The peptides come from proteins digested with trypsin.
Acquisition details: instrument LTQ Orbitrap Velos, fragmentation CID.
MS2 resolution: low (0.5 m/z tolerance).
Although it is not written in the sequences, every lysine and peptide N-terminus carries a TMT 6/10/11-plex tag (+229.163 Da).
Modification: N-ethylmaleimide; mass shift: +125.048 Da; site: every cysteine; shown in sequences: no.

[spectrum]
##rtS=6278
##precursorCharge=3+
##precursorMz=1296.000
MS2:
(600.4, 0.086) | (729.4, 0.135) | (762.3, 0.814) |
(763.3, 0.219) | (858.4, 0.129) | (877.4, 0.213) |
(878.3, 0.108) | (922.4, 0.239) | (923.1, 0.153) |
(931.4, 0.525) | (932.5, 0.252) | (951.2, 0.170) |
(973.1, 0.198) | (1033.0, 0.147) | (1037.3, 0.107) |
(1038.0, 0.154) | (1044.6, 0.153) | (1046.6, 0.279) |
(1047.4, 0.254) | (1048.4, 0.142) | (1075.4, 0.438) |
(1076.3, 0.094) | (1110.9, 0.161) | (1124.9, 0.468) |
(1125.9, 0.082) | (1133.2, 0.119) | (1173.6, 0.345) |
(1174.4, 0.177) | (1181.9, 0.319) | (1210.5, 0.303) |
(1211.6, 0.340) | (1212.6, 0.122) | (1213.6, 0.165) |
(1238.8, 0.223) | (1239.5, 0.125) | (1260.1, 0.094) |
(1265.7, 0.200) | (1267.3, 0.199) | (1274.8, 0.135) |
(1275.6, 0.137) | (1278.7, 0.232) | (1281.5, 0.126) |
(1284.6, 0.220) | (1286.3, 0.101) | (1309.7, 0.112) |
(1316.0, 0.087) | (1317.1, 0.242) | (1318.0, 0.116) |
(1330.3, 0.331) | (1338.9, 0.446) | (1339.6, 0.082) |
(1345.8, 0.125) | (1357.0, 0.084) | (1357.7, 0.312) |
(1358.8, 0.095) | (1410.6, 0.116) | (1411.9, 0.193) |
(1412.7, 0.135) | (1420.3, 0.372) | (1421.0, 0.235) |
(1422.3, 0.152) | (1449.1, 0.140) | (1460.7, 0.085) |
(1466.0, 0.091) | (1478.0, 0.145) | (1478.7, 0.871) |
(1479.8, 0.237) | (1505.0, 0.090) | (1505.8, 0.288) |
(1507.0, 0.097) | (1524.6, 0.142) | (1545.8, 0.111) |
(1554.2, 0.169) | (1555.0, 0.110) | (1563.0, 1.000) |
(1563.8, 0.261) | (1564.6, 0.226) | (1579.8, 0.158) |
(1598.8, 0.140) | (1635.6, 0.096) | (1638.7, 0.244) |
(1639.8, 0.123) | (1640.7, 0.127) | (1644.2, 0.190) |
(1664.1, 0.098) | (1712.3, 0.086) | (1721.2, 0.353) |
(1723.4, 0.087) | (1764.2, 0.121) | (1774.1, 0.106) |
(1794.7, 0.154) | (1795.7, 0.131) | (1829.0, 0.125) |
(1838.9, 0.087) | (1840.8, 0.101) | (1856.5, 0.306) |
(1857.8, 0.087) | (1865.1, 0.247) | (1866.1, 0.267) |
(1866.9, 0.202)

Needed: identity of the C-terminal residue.
Arginine (R)

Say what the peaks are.
1563.0 -> b24^2+, 1478.7 -> y25^2+, 762.3 -> y7, 931.4 -> b6, 1124.9 -> b16^2+, 1338.9 -> b20^2+, 1075.4 -> b15^2+, 1420.3 -> b21^2+, 1721.2 -> b27^2+, 1173.6 -> b8, 1181.9 -> b17^2+ or y30^3+, 1357.7 -> b10, 1856.5 -> b30^2+, 1210.5 -> y11, 1505.8 -> b23^2+, 1046.6 -> b14^2+, 932.5 -> b6 isotope, 1638.7 -> y15, 922.4 -> b12^2+, 1238.8 -> b18^2+, 763.3 -> y7 isotope, 877.4 -> y8, 973.1 -> b13^2+, 1174.4 -> b8 isotope, 1044.6 -> b7, 1524.6 -> y14, 729.4 -> b4, 1639.8 -> y15 isotope, 1410.6 -> y13, 1309.7 -> y12, 878.3 -> y8 isotope, 1664.1 -> b26^2+, 1358.8 -> b10 isotope, 600.4 -> b3

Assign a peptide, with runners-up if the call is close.
LQEESDLELAKETFGVNNTVYGIDAMNPSSR (very strong, 99%)

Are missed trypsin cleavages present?
The peptide has 1, after K11.

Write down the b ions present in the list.
b3, b4, b6, b7, b8, b10, b12, b13, b14, b15, b16, b18, b20, b21, b23, b24, b26, b27 and b30.

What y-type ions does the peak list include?
y7, y8, y11, y12, y13, y14, y15 and y25.